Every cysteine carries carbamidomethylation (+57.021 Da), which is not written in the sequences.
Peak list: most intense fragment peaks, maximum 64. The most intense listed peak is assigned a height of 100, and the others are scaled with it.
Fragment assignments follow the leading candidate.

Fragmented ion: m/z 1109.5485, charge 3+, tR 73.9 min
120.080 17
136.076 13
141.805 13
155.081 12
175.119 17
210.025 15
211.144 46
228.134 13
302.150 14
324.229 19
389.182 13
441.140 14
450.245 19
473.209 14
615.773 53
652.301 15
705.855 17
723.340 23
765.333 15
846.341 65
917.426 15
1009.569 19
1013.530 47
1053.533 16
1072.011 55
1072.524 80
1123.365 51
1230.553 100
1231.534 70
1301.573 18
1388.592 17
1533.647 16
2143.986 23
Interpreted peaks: y11 at 1230.55, y21 2+ at 1072.01, y11 2+ at 615.77, y6 at 723.34, y3 at 450.25, internal IPI at 324.23, y12 at 1301.57, y13 at 1388.59, y1 at 175.12, imm. F at 120.08, y8 at 917.43, y5 at 652.30, internal PGF at 302.15, b5 at 473.21, internal PGFS at 389.18
Proposed peptides:
  GNPGFSGLNLNIPILSSLGSSAPSEGHASDFQR (confidence 0.90)
Mods: none; Elemental formula: C144H224N42O49; Theoretical neutral mass: 3325.6327 Da; Mass error: -2.7 ppm; Bonds covered: 10 of 32; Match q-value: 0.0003; Protein: Regulation of nuclear pre-mRNA domain-containing protein 2 (Rprd2, Q6NXI6); Taxon: Mus musculus; Order not shown by the fragments: G1-F5, S6-I12, P13-S20, P23-E25, G26-H27, S29-D30, F31-Q32

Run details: Derived from Mus musculus. Sample details: material: brain lysate; extract: RNA pulldown eluate (biotin elution). Proteins were cut into peptides with trypsin. Measurements were performed with Q Exactive HF as the instrument.